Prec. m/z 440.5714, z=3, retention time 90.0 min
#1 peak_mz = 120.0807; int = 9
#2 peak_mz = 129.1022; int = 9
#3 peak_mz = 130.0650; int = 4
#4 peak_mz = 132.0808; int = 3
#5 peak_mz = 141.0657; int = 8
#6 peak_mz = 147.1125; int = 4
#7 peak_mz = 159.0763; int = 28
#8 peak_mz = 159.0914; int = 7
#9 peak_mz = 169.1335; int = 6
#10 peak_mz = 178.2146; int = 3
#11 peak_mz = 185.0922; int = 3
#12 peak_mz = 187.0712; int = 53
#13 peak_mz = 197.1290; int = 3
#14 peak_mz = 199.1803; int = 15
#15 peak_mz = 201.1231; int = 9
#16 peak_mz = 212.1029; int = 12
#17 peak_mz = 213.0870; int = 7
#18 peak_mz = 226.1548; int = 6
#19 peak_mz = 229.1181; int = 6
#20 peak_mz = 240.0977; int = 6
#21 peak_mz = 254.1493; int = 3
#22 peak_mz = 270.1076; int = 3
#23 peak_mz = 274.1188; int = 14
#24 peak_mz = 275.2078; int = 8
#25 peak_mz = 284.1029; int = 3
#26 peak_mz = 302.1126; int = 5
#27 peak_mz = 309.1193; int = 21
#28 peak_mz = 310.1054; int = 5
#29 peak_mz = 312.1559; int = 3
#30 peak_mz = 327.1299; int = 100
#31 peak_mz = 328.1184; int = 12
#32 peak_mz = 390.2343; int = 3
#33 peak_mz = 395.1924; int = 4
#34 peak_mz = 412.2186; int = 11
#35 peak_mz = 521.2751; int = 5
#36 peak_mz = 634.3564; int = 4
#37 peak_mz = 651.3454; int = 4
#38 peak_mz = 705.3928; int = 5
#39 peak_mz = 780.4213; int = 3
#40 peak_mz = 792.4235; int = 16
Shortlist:
#1 LIDWSALMDKK	99%
Modifications: none
Precursor mass error: -2.4 ppm
Intensity explained: 17%
Bonds covered: 7 of 10
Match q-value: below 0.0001
Precursor neutral mass: 1318.692 Da
What each peak is: 129.1022 [y1-H2O], 147.1125 [y1], 159.0914 [imm W], 199.1803 [a2], 275.2078 [y2], 390.2343 [y3], 521.2751 [y4], 634.3564 [y5], 705.3928 [y6], 792.4235 [y7]

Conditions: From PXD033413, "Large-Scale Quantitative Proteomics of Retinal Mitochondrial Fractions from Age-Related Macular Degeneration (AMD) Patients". Sample organism: Homo sapiens. Sample details: material: retinal pigment epithelium, organelle-enriched fraction; clinical group: no AMD (Minnesota Grading System stage 1). The peptides come from proteins digested with trypsin. Instrument | Orbitrap Fusion Lumos.